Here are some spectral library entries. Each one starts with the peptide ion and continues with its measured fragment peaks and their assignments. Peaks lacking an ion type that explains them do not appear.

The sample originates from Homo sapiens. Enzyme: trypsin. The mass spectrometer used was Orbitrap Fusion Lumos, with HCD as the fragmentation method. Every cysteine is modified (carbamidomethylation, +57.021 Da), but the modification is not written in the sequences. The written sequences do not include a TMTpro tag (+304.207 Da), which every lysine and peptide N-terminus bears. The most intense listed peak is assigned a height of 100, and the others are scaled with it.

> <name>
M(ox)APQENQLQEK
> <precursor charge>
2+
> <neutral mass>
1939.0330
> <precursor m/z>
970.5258
m/z,интенсивность,отнесение
305.215,7,tag ion
451.321,19,y1
452.250,18,b1
459.289,18,b2-CH4SO
495.292,4,a2
523.287,16,b2
562.353,2,y2-H2O
580.363,14,y2
684.401,3,b4-CH4SO
690.411,3,y3-H2O
691.395,3,y3-NH3
708.422,15,y3
709.384,3,y9 2+
748.398,3,b4
813.444,5,b5-CH4SO
821.506,13,y4
877.442,4,b5
927.488,4,b6-CH4SO
932.537,3,y5-NH3
938.525,100,precursor-CH4SO 2+
949.565,5,y5
961.526,3,precursor-H2O 2+
962.013,6,precursor-NH3 2+
991.485,5,b6
1055.545,9,b7-CH4SO
1063.608,10,y6
1119.543,7,b7
1168.629,8,b8-CH4SO
1192.649,7,y7
1232.626,4,b8
1296.688,7,b9-CH4SO
1400.737,4,y9-NH3
1417.762,24,y9
1425.728,4,b10-CH4SO
1488.798,8,y10
Estimated confidence: 99%

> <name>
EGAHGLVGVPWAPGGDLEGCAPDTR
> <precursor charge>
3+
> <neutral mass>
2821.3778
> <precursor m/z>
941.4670
m/z,интенсивность,отнесение
110.071,4,immonium H
175.119,3,y1
226.118,3,internal APG
256.144,14,internal PW-CO
276.166,37,y2
284.139,23,internal PW
327.130,5,internal PGGD
350.191,23,b4 2+
355.176,15,internal PWA
378.702,100,b5 2+
434.257,3,b1
435.244,43,b6 2+
471.220,3,y4-NH3
484.778,23,b7 2+
488.246,7,y4
504.284,2,b8-H2O 2+
513.289,66,b8 2+
534.321,2,a3
553.818,2,b9-H2O 2+
559.284,3,y5
562.316,12,b3
562.823,17,b9 2+
569.257,3,internal PGGDLE
611.349,2,b10 2+
671.381,3,a4
672.796,8,y13 2+
699.375,9,b4
708.315,3,y14 2+
756.396,10,b5
776.336,16,y7
841.485,5,a6
869.481,10,b6
905.378,7,y8
968.548,10,b7
1018.462,17,y9
1025.571,25,b8
1096.643,11,a9
1124.639,26,b9
1133.491,2,y10
1190.511,4,y11
1247.533,8,y12
1327.564,3,y13-NH3
1344.585,60,y13
1415.623,10,y14
1601.702,3,y15
1698.753,19,y16
1699.756,24,y16 13C
Estimated confidence: 99%